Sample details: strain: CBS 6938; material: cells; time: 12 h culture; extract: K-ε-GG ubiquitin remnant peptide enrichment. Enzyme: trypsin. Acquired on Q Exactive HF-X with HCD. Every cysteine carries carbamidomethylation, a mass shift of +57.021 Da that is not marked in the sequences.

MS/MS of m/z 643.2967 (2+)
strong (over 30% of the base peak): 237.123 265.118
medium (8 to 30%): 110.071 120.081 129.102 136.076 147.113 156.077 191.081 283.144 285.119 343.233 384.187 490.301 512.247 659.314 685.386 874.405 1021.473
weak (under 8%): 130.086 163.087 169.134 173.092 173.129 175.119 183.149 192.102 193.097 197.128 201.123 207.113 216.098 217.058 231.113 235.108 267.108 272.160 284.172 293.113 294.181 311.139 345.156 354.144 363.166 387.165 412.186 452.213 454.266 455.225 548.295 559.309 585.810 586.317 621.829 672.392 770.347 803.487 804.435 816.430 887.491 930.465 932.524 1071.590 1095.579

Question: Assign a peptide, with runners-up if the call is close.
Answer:
- TYFSQFGAVEH | secure

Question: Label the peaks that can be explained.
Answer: immonium H 110.07; immonium F 120.08; immonium Y 136.08; y1 156.08; FS-CO internal 207.11; SQ internal 216.10; FS internal 235.11; a2 237.12; b2 265.12; y2-H2O 267.11; YF-CO internal 283.14; y2 285.12; YF internal 311.14; FSQ-H2O internal 345.16; FSQ internal 363.17; y3 384.19; b3 412.19; y4 455.23; y5 512.25; y6 659.31; y7-NH3 770.35; y8 874.41; y9 1021.47

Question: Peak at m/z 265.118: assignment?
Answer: m/z 265.118: b2, the first 2 residues (TY), charge 1+.

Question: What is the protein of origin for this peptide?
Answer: Heterogeneous nuclear ribonucleoprotein hrp1 (A0A0F7SXC5), residues 157 to 167.